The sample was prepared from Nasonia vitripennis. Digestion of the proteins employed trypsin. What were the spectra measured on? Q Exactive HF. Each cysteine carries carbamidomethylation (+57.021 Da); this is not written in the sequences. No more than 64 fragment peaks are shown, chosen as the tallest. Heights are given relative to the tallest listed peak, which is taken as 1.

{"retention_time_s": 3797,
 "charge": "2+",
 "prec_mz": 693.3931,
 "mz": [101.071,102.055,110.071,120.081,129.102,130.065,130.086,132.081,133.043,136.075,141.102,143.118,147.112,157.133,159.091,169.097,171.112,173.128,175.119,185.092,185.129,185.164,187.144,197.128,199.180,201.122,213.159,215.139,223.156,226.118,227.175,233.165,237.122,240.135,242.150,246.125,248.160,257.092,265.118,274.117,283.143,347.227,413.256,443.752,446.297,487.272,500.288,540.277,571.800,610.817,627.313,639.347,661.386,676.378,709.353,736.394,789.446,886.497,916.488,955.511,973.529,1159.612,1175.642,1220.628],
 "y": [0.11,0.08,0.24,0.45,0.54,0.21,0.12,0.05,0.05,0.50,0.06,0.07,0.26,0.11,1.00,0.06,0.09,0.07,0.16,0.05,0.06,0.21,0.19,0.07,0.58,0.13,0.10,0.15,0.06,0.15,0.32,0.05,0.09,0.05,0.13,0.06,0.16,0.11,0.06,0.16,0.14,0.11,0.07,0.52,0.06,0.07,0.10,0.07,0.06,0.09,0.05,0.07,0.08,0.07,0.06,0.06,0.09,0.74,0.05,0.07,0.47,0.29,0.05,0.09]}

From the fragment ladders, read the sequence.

From precursor m/z 693.3931 and charge 2+, the neutral mass comes to 1384.772 Da.

y ions, from the C-terminus, starting at water plus a proton (19.018):
y1 147.112: +128.094 = K
y2 248.160: +101.048 = T
y3 347.227: +99.067 = V
y4 446.297: +99.070 = V
y6 661.386: +215.089 = tentatively N + T, or Q + S, order unknown
y7 789.446: +128.060 = Q
y8 886.497: +97.051 = P
y9 973.529: +87.032 = S
y10 1159.612: +186.083 = W
Delta mass, final y ion to intact peptide (MH+): 226.17 = a gap consistent with L/I + L/I

Reading the b ions from the N-terminus, with a proton (1.007) as the start:
b2 227.175: +226.168 = a gap consistent with L/I + L/I
b3 413.256: +186.081 = W
b4 500.288: +87.032 = S

Sequence with mass gaps: [226.168]WSPQ[215.089]VVTK.

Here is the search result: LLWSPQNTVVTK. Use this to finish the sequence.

The gap of 226.168 is LL, calculated 226.168.
The gap of 215.089 is NT, calculated 215.091.
The peptide's calculated mass is 1384.771 Da.

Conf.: confident, 99%
Assigned peaks: Q immonium 101.071 | y1-H2O+ 129.102 | y1-NH3+ 130.086 | y1+ 147.112 | W immonium 159.091 | int. TV-CO 173.128 | int. SP 185.092 | a2+ 199.180 | int. TV 201.122 | int. PQ 226.118 | b2+ 227.175 | int. WS-CO 246.125 | y2+ 248.160 | int. WS 274.117 | y3+ 347.227 | b3+ 413.256 | y8++ 443.752 | y4+ 446.297 | y9++ 487.272 | b4+ 500.288 | int. PQNTV 540.277 | y10-NH3++ 571.800 | int. PQNTVV 639.347 | y6+ 661.386 | y7+ 789.446 | y8+ 886.497 | y9-H2O+ 955.511 | y9+ 973.529 | y10+ 1159.612